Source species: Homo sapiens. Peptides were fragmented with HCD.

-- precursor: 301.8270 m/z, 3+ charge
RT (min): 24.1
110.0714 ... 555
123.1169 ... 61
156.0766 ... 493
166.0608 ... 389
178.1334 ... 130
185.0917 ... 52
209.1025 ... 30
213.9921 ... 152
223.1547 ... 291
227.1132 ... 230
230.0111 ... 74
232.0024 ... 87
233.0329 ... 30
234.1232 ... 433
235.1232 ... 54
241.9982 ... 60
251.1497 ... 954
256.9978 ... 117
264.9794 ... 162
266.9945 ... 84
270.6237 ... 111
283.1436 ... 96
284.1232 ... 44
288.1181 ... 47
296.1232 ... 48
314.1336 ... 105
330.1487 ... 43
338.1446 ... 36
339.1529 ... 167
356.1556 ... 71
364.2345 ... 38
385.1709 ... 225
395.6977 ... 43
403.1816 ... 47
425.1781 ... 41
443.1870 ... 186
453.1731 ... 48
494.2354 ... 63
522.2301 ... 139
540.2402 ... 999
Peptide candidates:
#1 ILHPSEAH, near certain, 99%
Modifications: none
Molecular formula: C40H62N12O12
Monoisotopic mass: 902.4610 Da
Precursor mass error: -2.0 ppm
Protein match: Ephexin-1 (NGEF, Q8N5V2)
Position in protein: 308-315
Measured neutral mass: 902.459 Da
Stretches of unproven order: none
Peak assignments: y1 = 156.0766; y2 = 227.1132; y3 = 356.1556; y4 = 443.1870; y5 = 540.2402; y5++ = 270.6237; y6++ = 339.1529; y7++ = 395.6977; b3 = 364.2345; y2-H2O = 209.1025; y3-H2O = 338.1446; y4-H2O = 425.1781; y5-H2O = 522.2301; y6-H2O++ = 330.1487; internal-PS = 185.0917; internal-LH-CO = 223.1547; internal-LH = 251.1497; internal-SEA = 288.1181; internal-PSE-H2O = 296.1232; internal-PSE = 314.1336; internal-PSEA = 385.1709; imm H = 110.0714